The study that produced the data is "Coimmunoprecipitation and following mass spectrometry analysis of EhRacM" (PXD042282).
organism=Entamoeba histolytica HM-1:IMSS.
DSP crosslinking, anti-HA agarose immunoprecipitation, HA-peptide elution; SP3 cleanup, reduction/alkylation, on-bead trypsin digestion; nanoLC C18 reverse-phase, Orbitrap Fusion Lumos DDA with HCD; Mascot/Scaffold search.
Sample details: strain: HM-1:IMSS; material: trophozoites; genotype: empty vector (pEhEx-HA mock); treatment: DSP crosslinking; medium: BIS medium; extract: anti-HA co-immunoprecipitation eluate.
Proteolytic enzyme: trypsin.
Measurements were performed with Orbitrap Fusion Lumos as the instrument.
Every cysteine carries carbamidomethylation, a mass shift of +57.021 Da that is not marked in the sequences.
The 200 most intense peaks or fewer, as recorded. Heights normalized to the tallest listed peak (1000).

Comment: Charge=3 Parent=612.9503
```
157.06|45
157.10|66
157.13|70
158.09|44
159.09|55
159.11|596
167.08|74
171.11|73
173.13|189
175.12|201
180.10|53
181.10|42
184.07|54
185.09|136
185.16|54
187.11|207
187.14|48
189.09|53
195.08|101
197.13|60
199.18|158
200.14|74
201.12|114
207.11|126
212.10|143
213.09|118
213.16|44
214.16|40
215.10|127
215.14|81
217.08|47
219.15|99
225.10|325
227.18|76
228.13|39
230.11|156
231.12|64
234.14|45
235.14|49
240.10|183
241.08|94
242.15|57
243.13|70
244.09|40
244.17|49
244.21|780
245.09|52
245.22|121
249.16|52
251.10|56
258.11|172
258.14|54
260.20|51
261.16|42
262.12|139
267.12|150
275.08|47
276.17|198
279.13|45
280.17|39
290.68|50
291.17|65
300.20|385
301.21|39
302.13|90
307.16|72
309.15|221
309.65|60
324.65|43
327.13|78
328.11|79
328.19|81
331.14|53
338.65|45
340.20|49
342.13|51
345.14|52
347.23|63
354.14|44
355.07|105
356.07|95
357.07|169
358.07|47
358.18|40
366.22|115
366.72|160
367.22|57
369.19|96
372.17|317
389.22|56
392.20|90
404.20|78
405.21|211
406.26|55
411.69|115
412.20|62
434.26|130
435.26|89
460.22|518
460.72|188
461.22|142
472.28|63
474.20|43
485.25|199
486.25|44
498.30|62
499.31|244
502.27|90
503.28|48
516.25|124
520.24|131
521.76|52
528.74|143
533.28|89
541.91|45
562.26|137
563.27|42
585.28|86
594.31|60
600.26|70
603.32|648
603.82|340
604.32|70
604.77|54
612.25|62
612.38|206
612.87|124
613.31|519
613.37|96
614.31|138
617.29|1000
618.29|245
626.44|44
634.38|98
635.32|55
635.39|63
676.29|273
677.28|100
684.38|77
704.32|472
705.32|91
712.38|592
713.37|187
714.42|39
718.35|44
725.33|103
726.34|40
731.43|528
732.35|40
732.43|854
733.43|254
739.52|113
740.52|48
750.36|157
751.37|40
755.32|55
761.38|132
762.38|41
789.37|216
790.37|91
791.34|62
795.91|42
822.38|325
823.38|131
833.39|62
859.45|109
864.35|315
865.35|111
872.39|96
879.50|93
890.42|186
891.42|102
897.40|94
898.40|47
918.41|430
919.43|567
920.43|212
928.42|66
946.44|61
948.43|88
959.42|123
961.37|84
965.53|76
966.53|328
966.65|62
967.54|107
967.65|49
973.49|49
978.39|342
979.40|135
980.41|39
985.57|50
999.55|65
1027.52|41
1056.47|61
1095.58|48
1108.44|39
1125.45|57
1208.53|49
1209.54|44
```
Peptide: SHFLQVFNCSPDETR
Estimated confidence: secure
Modifications: only the fixed ones
Molecular formula: C79H117N23O26S
Precursor error: +1.6 ppm
Matched intensity: 23%
Cleavages seen: 13 of 14
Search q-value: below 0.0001
Protein: Protein transport protein SEC23 (EHI_175480, A0A8U0WPJ2)
Stretches of unproven order: S1-H2
Identified fragments:
617.29 → y5
712.38 → b6
704.32 → y6
978.39 → y8
225.10 → b2
372.17 → b3
864.35 → y7
618.29 → y5 13C
309.15 → y5(2+)
405.21 → y3
175.12 → y1
485.25 → b4
276.17 → y2
713.37 → b6 13C
979.40 → y8 13C
520.24 → y4
865.35 → y7 13C
859.45 → b7
705.32 → y6 13C
961.37 → y8-17
684.38 → a6
307.16 → b5(2+)
600.26 → y5-17
309.65 → y5(2+) 13C
389.22 → int. FLQ
342.13 → int. PDE
973.49 → b8
486.25 → b4 13C
158.09 → y1-17
1108.44 → y9-17
980.41 → y8 13C2
Further peaks fit a co-eluting peptide: QESFPSISSIK (2+), giving b2 258.11, y2 260.20, b3 345.14, y3 347.23, y4 434.26, y6 634.38, y7 731.43, y9 965.53